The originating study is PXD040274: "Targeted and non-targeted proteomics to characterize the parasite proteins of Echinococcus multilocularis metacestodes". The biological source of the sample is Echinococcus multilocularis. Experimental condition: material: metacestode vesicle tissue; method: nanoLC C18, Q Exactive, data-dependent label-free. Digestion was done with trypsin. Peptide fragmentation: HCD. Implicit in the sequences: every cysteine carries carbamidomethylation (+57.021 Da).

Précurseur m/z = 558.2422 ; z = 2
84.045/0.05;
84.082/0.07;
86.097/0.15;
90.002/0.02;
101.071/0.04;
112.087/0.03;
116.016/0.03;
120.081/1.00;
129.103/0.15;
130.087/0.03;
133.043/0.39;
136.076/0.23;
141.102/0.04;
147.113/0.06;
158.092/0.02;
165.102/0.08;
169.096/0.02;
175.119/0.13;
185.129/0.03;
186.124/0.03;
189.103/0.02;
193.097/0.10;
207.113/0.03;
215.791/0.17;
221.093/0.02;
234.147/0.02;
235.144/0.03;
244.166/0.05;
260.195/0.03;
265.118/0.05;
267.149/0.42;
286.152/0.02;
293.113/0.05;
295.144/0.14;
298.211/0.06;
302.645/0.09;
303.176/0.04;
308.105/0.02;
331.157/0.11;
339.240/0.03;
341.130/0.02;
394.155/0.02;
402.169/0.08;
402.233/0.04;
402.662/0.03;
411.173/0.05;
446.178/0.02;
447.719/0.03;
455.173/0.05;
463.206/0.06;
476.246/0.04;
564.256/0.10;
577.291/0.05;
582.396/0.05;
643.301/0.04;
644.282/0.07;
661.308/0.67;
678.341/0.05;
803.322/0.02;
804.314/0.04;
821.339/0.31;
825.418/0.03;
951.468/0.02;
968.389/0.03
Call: FFCPTCQR
Chance of being right: 99%
Close rivals: none in contention
Mods: only the fixed ones
Molecular formula: C48H70N14O13S2
Calculated mass: 1114.4688 Da
Precursor error: +0.9 ppm
Explained intensity: 66%
Bond coverage: 6 of 7
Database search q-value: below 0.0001
Protein: Lipopolysaccharide induced TNF alpha factor (A0A068Y581)
Location: 78-85
Measured neutral mass: 1114.470 Da
Labelled peaks: [(84.045, "immonium Q-NH3"), (101.071, "immonium Q"), (112.087, "immonium R-NH3"), (120.081, "immonium F"), (133.043, "immonium C(cam)"), (158.092, "y1-NH3"), (175.119, "y1"), (267.149, "a2"), (286.152, "y2-NH3"), (295.144, "b2"), (303.176, "y2"), (308.105, "internal FC"), (331.157, "y5²⁺"), (402.169, "y6-H2O²⁺"), (402.662, "y6-NH3²⁺"), (411.173, "y6²⁺"), (446.178, "y3-NH3"), (455.173, "b3"), (463.206, "y3"), (564.256, "y4"), (643.301, "y5-H2O"), (644.282, "y5-NH3"), (661.308, "y5"), (803.322, "y6-H2O"), (804.314, "y6-NH3"), (821.339, "y6")]